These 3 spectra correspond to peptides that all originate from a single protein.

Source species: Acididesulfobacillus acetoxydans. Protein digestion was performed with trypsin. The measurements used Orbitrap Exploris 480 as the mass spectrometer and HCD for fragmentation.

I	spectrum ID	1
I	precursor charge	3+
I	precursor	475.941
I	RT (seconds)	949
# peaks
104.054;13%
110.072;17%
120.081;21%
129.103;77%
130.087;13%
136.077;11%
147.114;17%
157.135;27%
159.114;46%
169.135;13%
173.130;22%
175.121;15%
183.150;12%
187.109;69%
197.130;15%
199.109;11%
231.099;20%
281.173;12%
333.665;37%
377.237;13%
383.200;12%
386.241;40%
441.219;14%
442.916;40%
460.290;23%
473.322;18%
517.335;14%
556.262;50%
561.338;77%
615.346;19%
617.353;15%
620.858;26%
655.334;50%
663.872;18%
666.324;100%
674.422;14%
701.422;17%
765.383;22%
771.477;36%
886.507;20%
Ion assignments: y1 +K 147.114 | y4 +GKQ 460.290 | y5 +T 561.338 | y5 2+ 281.173 | y6 +L 674.422 | y7 +P 771.477 | y7 2+ 386.241 | y8 +D 886.507 | y11 2+ +TEI 615.346 | y12 2+ +P 663.872 | y12 3+ 442.916 | b2 +VP 197.130 | b6 655.334 | y1-H2O 129.103 | y1-NH3 130.087 | y7-H2O 2+ 377.237 | a2 169.135 | PTEID internal 556.262
Sequence: VPTEIDPLTGKQK (99%)

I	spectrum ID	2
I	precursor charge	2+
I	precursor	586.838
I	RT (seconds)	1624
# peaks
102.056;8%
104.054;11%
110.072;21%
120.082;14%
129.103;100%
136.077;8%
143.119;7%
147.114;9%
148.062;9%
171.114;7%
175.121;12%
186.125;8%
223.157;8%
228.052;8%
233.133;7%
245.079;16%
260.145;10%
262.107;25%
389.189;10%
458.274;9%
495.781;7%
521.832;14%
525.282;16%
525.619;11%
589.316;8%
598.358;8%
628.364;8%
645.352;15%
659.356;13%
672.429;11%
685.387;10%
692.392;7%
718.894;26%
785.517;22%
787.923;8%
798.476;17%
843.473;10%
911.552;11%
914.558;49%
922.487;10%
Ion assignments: y1 +E 148.062 | y2 +N 262.107 | b2 +AV 171.114 | b6 598.358 | b7 +S 685.387 | b8 +L 798.476 | b9 +I 911.552 | y2-NH3 245.079 | a2 143.119 | imm. E 102.056
Sequence: AVDKLASLINE (90%)
Probable second peptide in the scan: MKELVELLAK [z=2] - y1 147.114 | b2 260.145 | b3 389.189 | y6 672.429 | y7 785.517 | b7 843.473 | y8 914.558

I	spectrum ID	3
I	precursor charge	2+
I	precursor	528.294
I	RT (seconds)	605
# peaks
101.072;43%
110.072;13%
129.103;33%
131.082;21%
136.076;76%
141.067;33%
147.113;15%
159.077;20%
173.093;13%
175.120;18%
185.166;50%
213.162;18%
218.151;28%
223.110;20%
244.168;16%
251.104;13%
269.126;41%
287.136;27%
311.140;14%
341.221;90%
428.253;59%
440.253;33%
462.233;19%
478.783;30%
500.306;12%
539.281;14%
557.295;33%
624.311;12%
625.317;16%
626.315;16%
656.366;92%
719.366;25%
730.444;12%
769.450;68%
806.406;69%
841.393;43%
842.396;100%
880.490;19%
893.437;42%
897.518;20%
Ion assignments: y1 +K 147.113 | y2 +P 244.168 | y3 +P 341.221 | y4 +S 428.253 | y5 +E 557.295 | y6 +V 656.366 | y7 +I 769.450 | y8 +Q 897.518 | b2 +GT 159.077 | b3 +Q 287.136 | y1-H2O 129.103 | y5-H2O 539.281 | y8-NH3 880.490 | y8-H2O 2+ 440.253 | b2-H2O 141.067 | b3-H2O 269.126 | a2 131.082 | IV-CO internal 185.166 | IV internal 213.162 | imm. Q 101.072
Sequence: GTQIVESPPK (99%)

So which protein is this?
Integrase (DEACI_0319, A0A8S0WQ76).

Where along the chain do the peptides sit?
VPTEIDPLTGKQK (27-39), GTQIVESPPK (248-257), AVDKLASLINE (380-390).

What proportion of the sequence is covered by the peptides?
Of the 390 residues in the protein, the peptides cover 34, or 9%.